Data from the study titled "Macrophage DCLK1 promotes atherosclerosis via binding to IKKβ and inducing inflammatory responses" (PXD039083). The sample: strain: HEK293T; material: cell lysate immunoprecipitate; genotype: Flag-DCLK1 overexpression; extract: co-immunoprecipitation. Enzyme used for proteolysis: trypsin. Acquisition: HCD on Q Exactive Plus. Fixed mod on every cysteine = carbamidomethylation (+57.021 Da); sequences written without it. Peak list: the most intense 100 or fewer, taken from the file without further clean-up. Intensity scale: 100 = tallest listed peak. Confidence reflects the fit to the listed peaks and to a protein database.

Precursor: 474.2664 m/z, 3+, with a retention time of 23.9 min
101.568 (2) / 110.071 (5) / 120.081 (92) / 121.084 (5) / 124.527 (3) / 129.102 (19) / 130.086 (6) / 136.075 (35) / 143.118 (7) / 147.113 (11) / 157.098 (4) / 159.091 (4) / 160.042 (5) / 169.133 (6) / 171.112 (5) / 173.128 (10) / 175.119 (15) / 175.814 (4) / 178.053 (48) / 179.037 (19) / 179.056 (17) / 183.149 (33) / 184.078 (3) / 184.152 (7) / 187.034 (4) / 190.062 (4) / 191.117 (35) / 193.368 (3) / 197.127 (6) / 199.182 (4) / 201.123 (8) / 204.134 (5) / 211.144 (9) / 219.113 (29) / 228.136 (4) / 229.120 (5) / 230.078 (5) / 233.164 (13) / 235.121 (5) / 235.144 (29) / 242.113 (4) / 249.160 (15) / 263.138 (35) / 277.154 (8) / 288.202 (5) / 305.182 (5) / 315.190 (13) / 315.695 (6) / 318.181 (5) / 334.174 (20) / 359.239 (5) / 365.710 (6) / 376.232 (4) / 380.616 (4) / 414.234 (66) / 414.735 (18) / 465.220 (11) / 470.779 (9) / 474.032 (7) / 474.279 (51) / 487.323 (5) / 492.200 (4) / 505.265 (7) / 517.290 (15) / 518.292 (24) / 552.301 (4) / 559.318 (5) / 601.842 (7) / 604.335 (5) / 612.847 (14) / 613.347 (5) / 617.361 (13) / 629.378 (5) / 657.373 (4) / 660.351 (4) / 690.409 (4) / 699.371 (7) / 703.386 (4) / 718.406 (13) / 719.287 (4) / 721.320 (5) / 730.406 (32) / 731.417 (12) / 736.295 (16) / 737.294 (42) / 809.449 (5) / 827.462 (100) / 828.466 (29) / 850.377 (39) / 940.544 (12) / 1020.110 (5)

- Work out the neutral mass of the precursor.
  With 1.00728 as the proton mass, (m/z − 1.00728) × 3 = 1419.777 Da.

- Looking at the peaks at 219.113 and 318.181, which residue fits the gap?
  Difference 99.068, in line with valine (V) (residue mass 99.068).

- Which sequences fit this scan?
  FAVYLPPKAETGK, 99%

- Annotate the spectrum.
  120.081 = Imm-F | 121.084 = Imm-F 13C | 129.102 = y1-H2O | 130.086 = y1-NH3 | 136.075 = Imm-Y | 143.118 = internal-AV-CO | 147.113 = y1 | 171.112 = internal-AV | 183.149 = internal-LP-CO | 184.152 = internal-LP-CO 13C | 191.117 = a2 | 204.134 = y2 | 211.144 = internal-LP | 219.113 = b2 | 235.144 = internal-VY-CO | 249.160 = internal-YL-CO | 263.138 = internal-VY | 277.154 = internal-YL | 305.182 = y3 | 318.181 = b3 | 334.174 = internal-AVY | 365.710 = y7(2+) | 414.234 = y8(2+) | 414.735 = y8(2+) 13C | 470.779 = y9(2+) | 505.265 = y5 | 552.301 = y10(2+) | 601.842 = y11(2+) | 730.406 = y7 | 809.449 = y8-H2O | 827.462 = y8 | 828.466 = y8 13C | 940.544 = y9